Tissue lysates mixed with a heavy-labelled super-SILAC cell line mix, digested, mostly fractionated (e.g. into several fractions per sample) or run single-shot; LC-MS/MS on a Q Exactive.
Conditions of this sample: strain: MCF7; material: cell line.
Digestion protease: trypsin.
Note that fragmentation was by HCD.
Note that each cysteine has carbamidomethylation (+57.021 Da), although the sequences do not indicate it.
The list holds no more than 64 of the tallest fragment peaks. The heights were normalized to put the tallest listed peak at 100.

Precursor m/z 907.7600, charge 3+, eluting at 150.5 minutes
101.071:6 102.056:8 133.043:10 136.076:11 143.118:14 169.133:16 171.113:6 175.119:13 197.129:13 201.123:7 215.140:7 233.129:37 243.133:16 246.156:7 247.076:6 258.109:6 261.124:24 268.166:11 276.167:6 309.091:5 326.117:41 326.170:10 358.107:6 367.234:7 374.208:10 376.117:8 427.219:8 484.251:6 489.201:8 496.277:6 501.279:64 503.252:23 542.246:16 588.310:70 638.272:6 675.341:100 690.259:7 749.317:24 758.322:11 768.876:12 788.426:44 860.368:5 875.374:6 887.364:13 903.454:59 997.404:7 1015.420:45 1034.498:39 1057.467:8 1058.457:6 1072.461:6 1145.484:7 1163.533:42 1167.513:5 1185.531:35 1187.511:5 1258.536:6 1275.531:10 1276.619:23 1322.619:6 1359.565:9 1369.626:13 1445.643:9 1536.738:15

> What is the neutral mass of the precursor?
The neutral mass is 2720.258 Da, from (m/z − 1.00728) × 3.

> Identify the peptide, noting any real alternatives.
* GIPVETDSEEQPYLEMDLSSPQTR, probability 0.99

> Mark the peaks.
m/z 175.119: y1+
m/z 276.167: y2+
m/z 501.279: y4+
m/z 588.310: y5+
m/z 675.341: y6+
m/z 788.426: y7+
m/z 903.454: y8+
m/z 1034.498: y9+
m/z 1163.533: y10+
m/z 1276.619: y11+
m/z 1536.738: y13+
m/z 768.876: y13++
m/z 171.113: b2+
m/z 268.166: b3+
m/z 367.234: b4+
m/z 496.277: b5+
m/z 1057.467: b10+
m/z 1185.531: b11+
m/z 1445.643: b13+
m/z 484.251: y4-NH3+
m/z 1167.513: b11-H2O+
m/z 143.118: a2+
m/z 169.133: internal-PV-CO
m/z 197.129: internal-PV
m/z 201.123: internal-LS
m/z 215.140: internal-LE-CO
m/z 233.129: internal-PY-CO
m/z 243.133: internal-LE
m/z 247.076: internal-MD
m/z 258.109: internal-EQ
m/z 261.124: internal-PY
m/z 326.170: internal-PVE
m/z 358.107: internal-EMD-H2O
m/z 374.208: internal-PYL
m/z 376.117: internal-EMD
m/z 427.219: internal-PVET
m/z 489.201: internal-LEMD
m/z 503.252: internal-PYLE
m/z 542.246: internal-PVETD
m/z 749.317: internal-PYLEMD
m/z 101.071: Q immonium
m/z 102.056: E immonium
m/z 136.076: Y immonium

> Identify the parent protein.
Caspase-8 (CASP8, Q14790), residues 368 to 391.

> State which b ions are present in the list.
b2, b3, b4, b5, b10, b11 and b13.